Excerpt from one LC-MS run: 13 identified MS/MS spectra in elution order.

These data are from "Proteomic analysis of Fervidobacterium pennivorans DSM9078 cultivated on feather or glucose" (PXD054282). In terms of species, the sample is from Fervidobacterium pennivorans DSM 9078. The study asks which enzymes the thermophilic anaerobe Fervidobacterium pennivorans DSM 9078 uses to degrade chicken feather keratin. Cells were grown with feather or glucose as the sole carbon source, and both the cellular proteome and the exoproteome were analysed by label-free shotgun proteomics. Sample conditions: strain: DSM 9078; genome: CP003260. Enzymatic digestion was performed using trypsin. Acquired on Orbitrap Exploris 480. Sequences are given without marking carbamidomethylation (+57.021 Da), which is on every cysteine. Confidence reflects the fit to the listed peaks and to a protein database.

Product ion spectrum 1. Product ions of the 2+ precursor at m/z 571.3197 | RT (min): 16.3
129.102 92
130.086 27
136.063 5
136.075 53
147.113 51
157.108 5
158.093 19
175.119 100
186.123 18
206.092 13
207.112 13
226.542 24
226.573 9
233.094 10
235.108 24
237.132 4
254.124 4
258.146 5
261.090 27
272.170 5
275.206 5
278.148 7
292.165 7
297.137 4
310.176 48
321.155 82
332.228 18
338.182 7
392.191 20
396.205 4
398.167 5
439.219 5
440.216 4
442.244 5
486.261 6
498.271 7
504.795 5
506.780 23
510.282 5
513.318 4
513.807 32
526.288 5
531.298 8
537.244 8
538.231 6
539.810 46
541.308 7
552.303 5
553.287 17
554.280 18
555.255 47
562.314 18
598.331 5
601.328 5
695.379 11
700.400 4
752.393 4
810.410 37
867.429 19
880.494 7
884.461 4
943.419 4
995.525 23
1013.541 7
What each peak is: 147.11 -> y1, 275.21 -> y2, 332.23 -> y3, 601.33 -> y6, 700.40 -> y7, 513.81 -> y10(2+), 442.24 -> b4, 541.31 -> b5, 598.33 -> b6, 695.38 -> b7, 810.41 -> b8, 867.43 -> b9, 995.53 -> b10, 498.27 -> b10(2+), 129.10 -> y1-18, 130.09 -> y1-17, 292.17 -> y6-18(2+), 504.80 -> y10-18(2+), 258.15 -> a3, 513.32 -> a5, 562.31 -> prec-18(2+)
Leading candidate: DGIRVGPDGKK
Posterior probability: 99%
Molecular formula: C48H84N16O16; From protein: ABC-type dipeptide transport system, periplasmic component (Ferpe_0409, H9UAK6); Order not shown by the fragments: G2-R4

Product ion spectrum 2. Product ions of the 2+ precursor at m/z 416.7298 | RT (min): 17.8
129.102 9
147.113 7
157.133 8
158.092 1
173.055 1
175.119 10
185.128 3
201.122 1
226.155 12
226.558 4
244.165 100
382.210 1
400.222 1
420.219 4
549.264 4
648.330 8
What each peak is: 175.12 -> y1, 420.22 -> y4, 549.26 -> y5, 648.33 -> y6, 185.13 -> b2, 158.09 -> y1-17, 157.13 -> a2
Leading candidate: AIVEASSR
Posterior probability: 99%
Molecular formula: C34H61N11O13; From protein: Thioredoxin reductase (Ferpe_0870, H9UBU1); Order not shown by the fragments: A1-I2, A5-S7

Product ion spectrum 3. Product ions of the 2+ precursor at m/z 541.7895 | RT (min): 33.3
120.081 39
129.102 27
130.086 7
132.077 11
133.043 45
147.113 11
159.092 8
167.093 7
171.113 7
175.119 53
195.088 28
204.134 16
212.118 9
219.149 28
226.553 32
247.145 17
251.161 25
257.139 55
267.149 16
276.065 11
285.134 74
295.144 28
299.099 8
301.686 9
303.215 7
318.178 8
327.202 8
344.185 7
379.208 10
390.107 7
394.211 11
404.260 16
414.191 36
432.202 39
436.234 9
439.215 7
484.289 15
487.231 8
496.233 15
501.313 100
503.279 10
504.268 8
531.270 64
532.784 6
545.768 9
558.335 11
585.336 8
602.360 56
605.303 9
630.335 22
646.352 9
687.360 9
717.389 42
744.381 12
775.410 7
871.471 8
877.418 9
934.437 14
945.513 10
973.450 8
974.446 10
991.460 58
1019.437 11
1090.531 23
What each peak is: 147.11 -> y1, 204.13 -> y2, 318.18 -> y3, 605.30 -> y5, 775.41 -> y7, 945.51 -> y9, 195.09 -> b2, 379.21 -> b4, 129.10 -> y1-18, 130.09 -> y1-17, 487.23 -> y4-17, 871.47 -> y8-17, 436.23 -> y8-17(2+), 167.09 -> a2, 532.78 -> prec-18(2+), 159.09 -> W immonium
Leading candidate: HGLAVTWNGK
Posterior probability: 90%
Molecular formula: C49H75N15O13; From protein: Queuine tRNA-ribosyltransferase (tgt, H9UDC0); Order not shown by the fragments: T6-W7
Probably mixed in: HFFVVGGCDTPTKR, charge 3, m/z 540.93; its peaks: 175.12 -> y1, 285.13 -> b2, 303.22 -> y2, 404.26 -> y3, 432.20 -> b3, 501.31 -> y4, 531.27 -> b4, 602.36 -> y5, 630.34 -> b5, 687.36 -> b6, 717.39 -> y6, 744.38 -> b7, 877.42 -> y7, 934.44 -> y8, 991.46 -> y9, 1019.44 -> b9, 1090.53 -> y10

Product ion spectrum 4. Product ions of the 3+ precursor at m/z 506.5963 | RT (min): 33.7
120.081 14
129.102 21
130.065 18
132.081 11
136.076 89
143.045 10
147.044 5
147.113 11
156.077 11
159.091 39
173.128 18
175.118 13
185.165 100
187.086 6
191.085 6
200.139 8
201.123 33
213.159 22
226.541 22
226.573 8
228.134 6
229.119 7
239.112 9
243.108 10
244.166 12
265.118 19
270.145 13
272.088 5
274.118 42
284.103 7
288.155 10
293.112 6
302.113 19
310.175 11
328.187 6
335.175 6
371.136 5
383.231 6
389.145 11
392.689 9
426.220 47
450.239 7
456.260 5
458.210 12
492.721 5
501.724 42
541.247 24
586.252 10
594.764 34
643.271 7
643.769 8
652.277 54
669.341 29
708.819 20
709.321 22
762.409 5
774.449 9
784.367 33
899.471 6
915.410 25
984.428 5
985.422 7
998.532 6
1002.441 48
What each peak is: 147.11 -> y1, 310.18 -> y2, 762.41 -> y6, 899.47 -> y7, 450.24 -> y7(2+), 998.53 -> y8, 293.11 -> b2, 129.10 -> y1-18, 669.34 -> y11-17(2+), 389.15 -> b3-18, 265.12 -> a2, 136.08 -> Y immonium
Leading candidate: YENIVHNQPIYK
Posterior probability: 99%
Molecular formula: C70H104N18O20; From protein: Glycosyl transferase (Ferpe_1851, H9UEF8); Order not shown by the fragments: Y1-E2, N3-I4, N7-I10
Probably mixed in: VLDWSMDKDHNR, charge 3, m/z 505.90; its peaks: 175.12 -> y1, 213.16 -> b2, 328.19 -> b3, 426.22 -> y3, 541.25 -> y4, 784.37 -> y6, 915.41 -> y7, 1002.44 -> y8

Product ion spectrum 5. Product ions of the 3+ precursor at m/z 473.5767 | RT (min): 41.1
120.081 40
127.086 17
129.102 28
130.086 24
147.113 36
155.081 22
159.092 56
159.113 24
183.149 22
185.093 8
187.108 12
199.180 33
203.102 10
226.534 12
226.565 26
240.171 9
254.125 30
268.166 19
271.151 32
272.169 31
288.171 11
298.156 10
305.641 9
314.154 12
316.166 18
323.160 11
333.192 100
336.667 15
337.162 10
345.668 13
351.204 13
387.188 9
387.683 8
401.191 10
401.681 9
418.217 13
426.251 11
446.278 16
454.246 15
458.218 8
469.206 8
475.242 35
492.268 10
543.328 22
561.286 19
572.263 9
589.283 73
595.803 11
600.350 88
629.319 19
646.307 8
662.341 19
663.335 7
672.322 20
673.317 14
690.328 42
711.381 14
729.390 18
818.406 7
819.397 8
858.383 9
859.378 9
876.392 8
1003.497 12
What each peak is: 147.11 -> y1, 333.19 -> y2, 446.28 -> y3, 543.33 -> y4, 272.17 -> y4(2+), 600.35 -> y5, 729.39 -> y6, 271.15 -> b2, 418.22 -> b3, 475.24 -> b4, 589.28 -> b5, 690.33 -> b6, 345.67 -> b6(2+), 876.39 -> b8, 129.10 -> y1-18, 130.09 -> y1-17, 316.17 -> y2-17, 711.38 -> y6-18, 254.13 -> b2-17, 401.19 -> b3-17, 458.22 -> b4-17, 572.26 -> b5-17, 672.32 -> b6-18, 336.67 -> b6-18(2+), 337.16 -> b6-17(2+), 401.68 -> b7-17(2+), 858.38 -> b8-18, 859.38 -> b8-17, 561.29 -> a5, 662.34 -> a6, 127.09 -> int. GP-28, 155.08 -> int. GP, 268.17 -> int. GPI, 454.25 -> int. GPIW, 120.08 -> F immonium, 159.09 -> W immonium
Leading candidate: NRFGNTEGPIWK
Posterior probability: 99%
Molecular formula: C64H95N19O18; From protein: Fibronectin type-III domain-containing protein (Ferpe_1845, H9UEF3); Order not shown by the fragments: N1-R2

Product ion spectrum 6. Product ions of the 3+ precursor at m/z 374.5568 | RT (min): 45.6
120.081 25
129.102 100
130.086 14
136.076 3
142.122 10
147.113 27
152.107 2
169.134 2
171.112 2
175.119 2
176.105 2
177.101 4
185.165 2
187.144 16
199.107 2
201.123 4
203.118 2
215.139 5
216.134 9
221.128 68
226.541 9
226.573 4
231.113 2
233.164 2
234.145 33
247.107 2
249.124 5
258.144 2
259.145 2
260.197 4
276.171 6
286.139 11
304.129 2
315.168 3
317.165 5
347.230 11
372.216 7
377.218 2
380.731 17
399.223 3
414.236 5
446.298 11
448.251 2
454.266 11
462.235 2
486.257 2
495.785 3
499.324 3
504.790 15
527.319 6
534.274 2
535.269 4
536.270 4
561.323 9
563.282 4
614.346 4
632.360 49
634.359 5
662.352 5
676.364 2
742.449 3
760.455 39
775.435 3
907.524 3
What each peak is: 147.11 -> y1, 234.15 -> y2, 347.23 -> y3, 446.30 -> y4, 561.32 -> y5, 632.36 -> y6, 760.46 -> y7, 380.73 -> y7(2+), 907.52 -> y8, 454.27 -> y8(2+), 504.79 -> y9(2+), 215.14 -> b2, 676.36 -> b6, 775.44 -> b7, 129.10 -> y1-18, 130.09 -> y1-17, 216.13 -> y2-18, 614.35 -> y6-18, 742.45 -> y7-18, 372.22 -> y7-17(2+), 495.79 -> y9-18(2+), 187.14 -> a2, 201.12 -> int. LS, 221.13 -> int. TF-28, 231.11 -> int. TF-18, 249.12 -> int. TF, 276.17 -> int. FK, 286.14 -> int. ADV, 315.17 -> int. KAD, 377.22 -> int. TFK, 399.22 -> int. ADVL, 414.24 -> int. KADV, 448.25 -> int. TFKA, 462.24 -> int. FKAD, 120.08 -> F immonium
Leading candidate: ITFKADVLSK
Posterior probability: 99%
Molecular formula: C52H88N12O15; From protein: CRISPR system Cms protein Csm5 (Ferpe_1550, H9UDM4); Order not shown by the fragments: none

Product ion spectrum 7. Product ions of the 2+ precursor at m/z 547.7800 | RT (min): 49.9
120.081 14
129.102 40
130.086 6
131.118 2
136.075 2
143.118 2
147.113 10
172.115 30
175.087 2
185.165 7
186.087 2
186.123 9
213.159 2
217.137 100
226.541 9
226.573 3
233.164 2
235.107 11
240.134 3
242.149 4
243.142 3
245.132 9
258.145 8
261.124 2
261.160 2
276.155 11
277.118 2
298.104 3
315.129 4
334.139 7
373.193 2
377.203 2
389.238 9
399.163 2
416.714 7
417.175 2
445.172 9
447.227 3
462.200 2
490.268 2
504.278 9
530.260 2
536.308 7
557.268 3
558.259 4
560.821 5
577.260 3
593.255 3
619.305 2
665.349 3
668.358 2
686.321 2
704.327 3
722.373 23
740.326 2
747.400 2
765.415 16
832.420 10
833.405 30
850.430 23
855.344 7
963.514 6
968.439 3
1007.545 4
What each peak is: 147.11 -> y1, 276.16 -> y2, 389.24 -> y3, 536.31 -> y4, 665.35 -> y5, 722.37 -> y6, 850.43 -> y7, 963.51 -> y8, 245.13 -> b2, 373.19 -> b3, 129.10 -> y1-18, 130.09 -> y1-17, 258.15 -> y2-18, 832.42 -> y7-18, 833.41 -> y7-17, 416.71 -> y7-18(2+), 217.14 -> a2, 186.09 -> int. QG, 233.16 -> int. FL-28, 242.15 -> int. IQ, 261.16 -> int. FL, 277.12 -> int. EF, 315.13 -> int. QGE, 334.14 -> int. GEF, 462.20 -> int. QGEF, 120.08 -> F immonium
Leading candidate: MIQGEFLEK
Posterior probability: 99%
Molecular formula: C49H79N11O15S; From protein: Glycine--tRNA ligase beta subunit (glyS, H9UCQ5); Order not shown by the fragments: none

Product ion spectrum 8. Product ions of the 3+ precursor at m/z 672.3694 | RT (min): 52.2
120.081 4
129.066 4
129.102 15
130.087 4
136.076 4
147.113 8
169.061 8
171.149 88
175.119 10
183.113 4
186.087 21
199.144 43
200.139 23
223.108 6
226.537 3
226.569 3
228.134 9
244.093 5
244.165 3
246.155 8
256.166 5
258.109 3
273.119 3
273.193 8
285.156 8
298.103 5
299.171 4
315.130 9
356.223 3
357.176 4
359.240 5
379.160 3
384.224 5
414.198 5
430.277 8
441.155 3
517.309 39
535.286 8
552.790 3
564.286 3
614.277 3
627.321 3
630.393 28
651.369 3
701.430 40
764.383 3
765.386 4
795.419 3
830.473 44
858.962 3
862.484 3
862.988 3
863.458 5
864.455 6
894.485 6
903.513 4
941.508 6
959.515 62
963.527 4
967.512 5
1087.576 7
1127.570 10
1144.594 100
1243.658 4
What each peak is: 147.11 -> y1, 967.51 -> y9, 552.79 -> y10(2+), 858.96 -> y15(2+), 894.49 -> y16(2+), 228.13 -> b2, 299.17 -> b3, 129.10 -> y1-18, 130.09 -> y1-17, 903.51 -> y9-64, 862.48 -> y16-64(2+), 651.37 -> b12-18(2+), 200.14 -> a2, 862.99 -> y16-64(2+) M+1
Leading candidate: NLAKEIIEHGTIM[Oxidation]TTTVK
Posterior probability: 90%
Molecular formula: C87H151N23O29S; From protein: Large ribosomal subunit protein bL17 (rplQ, H9UD68); Order not shown by the fragments: N1-L2, K4-E8, G10-V17
Probably mixed in: VVGQEEAISAIAR, charge 2, m/z 671.87; its peaks: 175.12 -> y1, 199.14 -> b2, 246.16 -> y2, 256.17 -> b3, 359.24 -> y3, 384.22 -> b4, 430.28 -> y4, 517.31 -> y5, 630.39 -> y6, 701.43 -> y7, 830.47 -> y8, 959.52 -> y9, 1087.58 -> y10, 1144.59 -> y11, 1243.66 -> y12

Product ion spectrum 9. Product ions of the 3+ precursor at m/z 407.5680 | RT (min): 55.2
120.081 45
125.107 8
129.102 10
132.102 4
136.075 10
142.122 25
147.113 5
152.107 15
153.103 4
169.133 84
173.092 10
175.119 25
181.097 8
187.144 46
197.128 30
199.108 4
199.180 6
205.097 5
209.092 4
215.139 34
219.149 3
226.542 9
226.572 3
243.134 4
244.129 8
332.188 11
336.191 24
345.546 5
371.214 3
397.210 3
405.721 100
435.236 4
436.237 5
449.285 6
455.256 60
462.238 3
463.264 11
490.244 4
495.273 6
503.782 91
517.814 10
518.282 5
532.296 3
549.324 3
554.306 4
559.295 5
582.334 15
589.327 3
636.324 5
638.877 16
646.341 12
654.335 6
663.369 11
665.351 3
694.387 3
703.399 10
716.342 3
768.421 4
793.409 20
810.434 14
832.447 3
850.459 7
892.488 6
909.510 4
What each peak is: 175.12 -> y1, 663.37 -> y6, 332.19 -> y6(2+), 810.43 -> y7, 405.72 -> y7(2+), 909.51 -> y8, 455.26 -> y8(2+), 503.78 -> y9(2+), 336.19 -> y9(3+), 554.31 -> y10(2+), 215.14 -> b2, 371.21 -> y3-17, 518.28 -> y4-17, 646.34 -> y6-17, 793.41 -> y7-17, 397.21 -> y7-17(2+), 495.27 -> y9-17(2+), 197.13 -> b2-18, 187.14 -> a2, 181.10 -> int. TP-18, 199.11 -> int. TP, 205.10 -> int. FG, 120.08 -> F immonium
Leading candidate: LTPVFGAFGRR
Posterior probability: 99%
Molecular formula: C57H89N17O13; From protein: Glycosyltransferase (Ferpe_0109, H9U9S8); Order not shown by the fragments: G6-R10

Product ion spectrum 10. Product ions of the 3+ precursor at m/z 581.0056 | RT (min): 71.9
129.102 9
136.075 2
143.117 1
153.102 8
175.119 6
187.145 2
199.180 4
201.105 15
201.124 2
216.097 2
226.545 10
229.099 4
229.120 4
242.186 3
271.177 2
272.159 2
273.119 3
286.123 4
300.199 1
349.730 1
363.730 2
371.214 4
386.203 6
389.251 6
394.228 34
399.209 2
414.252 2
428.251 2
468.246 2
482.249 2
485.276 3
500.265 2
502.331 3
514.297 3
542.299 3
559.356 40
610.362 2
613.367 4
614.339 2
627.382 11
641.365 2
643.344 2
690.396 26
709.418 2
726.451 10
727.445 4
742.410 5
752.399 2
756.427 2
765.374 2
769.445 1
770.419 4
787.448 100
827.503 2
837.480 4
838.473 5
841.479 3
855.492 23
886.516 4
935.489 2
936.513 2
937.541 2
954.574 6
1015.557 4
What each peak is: 175.12 -> y1, 389.25 -> y3, 502.33 -> y4, 559.36 -> y5, 690.40 -> y6, 787.45 -> y7, 394.23 -> y7(2+), 886.52 -> y8, 1015.56 -> y9, 242.19 -> b2, 514.30 -> b5, 627.38 -> b6, 726.45 -> b7, 363.73 -> b7(2+), 855.49 -> b8, 428.25 -> b8(2+), 271.18 -> y2-17, 769.45 -> y7-18, 770.42 -> y7-17, 610.36 -> b6-17, 709.42 -> b7-17, 837.48 -> b8-18, 838.47 -> b8-17, 937.54 -> b9-17, 827.50 -> a8, 201.11 -> int. PM-28, 201.12 -> int. VE-28, 216.10 -> int. NT, 229.10 -> int. PM, 229.12 -> int. VE, 272.16 -> int. TGL, 273.12 -> int. NTG, 286.12 -> int. PMG, 386.20 -> int. NTGL, 399.21 -> int. PMGI
Leading candidate: IKNTGLVEVPMGITLR
Posterior probability: 98%
Molecular formula: C77H137N21O22S; From protein: NADH:ubiquinone oxidoreductase, NADH-binding (51 kD) subunit (Ferpe_1118, H9UCH6); Order not shown by the fragments: I1-K2, N3-G5, T14-L15

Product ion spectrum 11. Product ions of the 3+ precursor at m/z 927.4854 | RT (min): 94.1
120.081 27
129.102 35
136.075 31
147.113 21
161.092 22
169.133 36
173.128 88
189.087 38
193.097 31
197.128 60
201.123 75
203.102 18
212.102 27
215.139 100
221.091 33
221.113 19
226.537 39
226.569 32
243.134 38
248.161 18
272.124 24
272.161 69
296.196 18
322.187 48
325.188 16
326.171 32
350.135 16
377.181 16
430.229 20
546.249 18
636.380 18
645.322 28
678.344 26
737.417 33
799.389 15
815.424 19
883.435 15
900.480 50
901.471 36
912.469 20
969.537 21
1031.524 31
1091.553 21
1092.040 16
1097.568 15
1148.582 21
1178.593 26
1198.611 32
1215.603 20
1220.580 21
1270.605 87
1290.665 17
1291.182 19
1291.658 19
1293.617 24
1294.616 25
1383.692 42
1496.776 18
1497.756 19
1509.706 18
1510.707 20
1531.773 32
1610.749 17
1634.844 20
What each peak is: 322.19 -> y2, 1270.61 -> y11, 1383.69 -> y12, 1496.78 -> y13, 1198.61 -> y20(2+), 1290.67 -> y22(2+), 201.12 -> b2, 272.16 -> b3, 173.13 -> a2, 350.14 -> int. SDF, 120.08 -> F immonium, 136.08 -> Y immonium
Leading candidate: SIALTIFYTHHILPTSSFLNSDFR
Posterior probability: 90%
Molecular formula: C130H194N32O36; Order not shown by the fragments: S1-I2, T5-H11, P14-D22, F23-R24
Probably mixed in: EITSEDFMYTFQLTK, charge 2, m/z 926.94; its peaks: 147.11 -> y1, 243.13 -> b2, 248.16 -> y2, 737.42 -> y6, 900.48 -> y7, 1031.52 -> y8, 1178.59 -> y9, 1293.62 -> y10, 1610.75 -> y13

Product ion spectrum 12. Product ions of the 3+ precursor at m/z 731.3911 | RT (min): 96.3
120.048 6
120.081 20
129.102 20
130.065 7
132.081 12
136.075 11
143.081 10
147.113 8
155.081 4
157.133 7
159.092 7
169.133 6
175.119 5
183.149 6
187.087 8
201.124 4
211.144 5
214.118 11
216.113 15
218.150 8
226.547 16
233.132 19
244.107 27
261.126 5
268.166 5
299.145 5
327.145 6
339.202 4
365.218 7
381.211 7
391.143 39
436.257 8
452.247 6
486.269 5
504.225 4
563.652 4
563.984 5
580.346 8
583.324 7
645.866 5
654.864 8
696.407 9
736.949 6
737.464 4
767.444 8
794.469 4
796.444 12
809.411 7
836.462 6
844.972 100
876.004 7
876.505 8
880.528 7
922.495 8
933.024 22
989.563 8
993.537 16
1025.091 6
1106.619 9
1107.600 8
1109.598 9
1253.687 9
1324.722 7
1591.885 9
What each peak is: 147.11 -> y1, 218.15 -> y2, 381.21 -> y3, 452.25 -> y4, 580.35 -> y5, 809.41 -> y7, 922.50 -> y8, 993.54 -> y9, 1106.62 -> y10, 1253.69 -> y11, 1324.72 -> y12, 1591.89 -> y15, 796.44 -> y15(2+), 844.97 -> y16(2+), 244.11 -> b2, 391.14 -> b3, 504.23 -> b4, 129.10 -> y1-18, 201.12 -> y2-17, 836.46 -> y16-17(2+), 327.15 -> b3-64, 216.11 -> a2, 155.08 -> int. PG, 183.15 -> int. LP-28, 211.14 -> int. LP, 233.13 -> int. M[Oxidation]L-28, 261.13 -> int. M[Oxidation]L, 268.17 -> int. PGL, 339.20 -> int. PGLA, 365.22 -> int. LPPG, 436.26 -> int. PPGLA, 486.27 -> int. PGLAF, 583.32 -> int. PPGLAF, 120.08 -> F immonium, 136.08 -> Y immonium, 159.09 -> W immonium
Leading candidate: GWM[Oxidation]LPPGLAFIAINDKAYAK
Posterior probability: 99%
Molecular formula: C104H158N24O26S; From protein: Serine-pyruvate aminotransferase/archaeal aspartate aminotransferase (Ferpe_0342, H9UAE0); Order not shown by the fragments: G1-W2, P6-L8, N14-D15

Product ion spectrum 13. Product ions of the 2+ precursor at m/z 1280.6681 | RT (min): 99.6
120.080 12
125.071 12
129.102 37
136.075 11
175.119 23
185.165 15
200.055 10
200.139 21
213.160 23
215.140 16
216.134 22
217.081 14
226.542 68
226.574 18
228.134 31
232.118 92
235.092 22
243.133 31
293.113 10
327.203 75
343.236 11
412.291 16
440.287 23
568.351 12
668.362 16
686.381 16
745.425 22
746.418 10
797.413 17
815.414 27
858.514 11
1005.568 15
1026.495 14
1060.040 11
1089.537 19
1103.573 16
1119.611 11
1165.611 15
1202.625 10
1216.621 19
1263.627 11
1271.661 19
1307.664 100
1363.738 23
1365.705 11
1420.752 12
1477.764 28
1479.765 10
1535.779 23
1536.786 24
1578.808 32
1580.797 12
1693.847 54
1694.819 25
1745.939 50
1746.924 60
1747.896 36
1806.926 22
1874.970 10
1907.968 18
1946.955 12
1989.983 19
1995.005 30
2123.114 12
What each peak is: 175.12 -> y1, 745.43 -> y6, 858.51 -> y7, 1005.57 -> y8, 1119.61 -> y9, 1363.74 -> y11, 1535.78 -> y13, 1745.94 -> y15, 1874.97 -> y16, 1989.98 -> y17, 243.13 -> b2, 686.38 -> b6, 815.41 -> b7, 668.36 -> b6-18, 797.41 -> b7-18, 215.14 -> a2, 1271.66 -> prec-18(2+), 120.08 -> F immonium, 1536.79 -> y13 M+1
Leading candidate: ELLSKDEPIGDMLNFISQEILR
Posterior probability: 99%
Molecular formula: C113H186N28O37S; From protein: Uncharacterized stress-induced protein (Ferpe_1961, H9UER6); Order not shown by the fragments: E1-L2, L3-K5, P8-I9, G10-D11, M12-L13, S17-L21